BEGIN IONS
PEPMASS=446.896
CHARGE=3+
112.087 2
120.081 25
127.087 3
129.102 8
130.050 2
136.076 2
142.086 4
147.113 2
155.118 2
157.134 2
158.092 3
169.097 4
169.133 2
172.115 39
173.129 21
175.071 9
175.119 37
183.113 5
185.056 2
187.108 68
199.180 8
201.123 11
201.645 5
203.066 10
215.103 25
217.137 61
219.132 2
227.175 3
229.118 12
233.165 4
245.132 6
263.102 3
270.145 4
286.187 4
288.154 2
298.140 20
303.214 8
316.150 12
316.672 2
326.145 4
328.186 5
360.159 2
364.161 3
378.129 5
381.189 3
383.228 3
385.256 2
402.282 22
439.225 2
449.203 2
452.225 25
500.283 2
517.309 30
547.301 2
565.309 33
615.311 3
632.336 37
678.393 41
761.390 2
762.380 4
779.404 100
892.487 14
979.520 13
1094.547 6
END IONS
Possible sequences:
1) MLDSIFDDVKR: 99%
Mods: none; Elemental formula: C58H95N15O19S; Monoisotopic mass: 1337.6649 Da
Fragment matches: y1 +R (175.12), y2 +K (303.21), y3 +V (402.28), y3++ (201.65), y4 +D (517.31), y5 +D (632.34), y5++ (316.67), y6 +F (779.40), y7 +I (892.49), y8 +S (979.52), y9 +D (1094.55), b2 +ML (245.13), b3 +D (360.16), y1-NH3 (158.09), y2-NH3 (286.19), y3-NH3 (385.26), y4-NH3 (500.28), y5-NH3 (615.31), y6-H2O (761.39), y6-NH3 (762.38), a2 (217.14), internal SI-CO (173.13), internal DS-CO (175.07), internal SI-H2O (183.11), internal DS-H2O (185.06), internal DV-CO (187.11), internal SI (201.12), internal DS (203.07), internal DV (215.10), internal LD (229.12), internal FD (263.10), internal LDS-H2O (298.14), internal LDS (316.15), internal FDD (378.13), R-NH3 immonium (112.09), F immonium (120.08)

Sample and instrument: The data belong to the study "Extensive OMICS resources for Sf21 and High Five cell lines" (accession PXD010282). The study's record names Spodoptera frugiperda and Trichoplusia ni. Sample conditions: strain: Sf21; material: cells; extract: tryptic peptides, high pH reversed-phase prefractionated; method: MaxQuant Andromeda peak list, HCD FTMS. The digest was prepared with trypsin. Note that fragments of known charge are reported as if singly charged.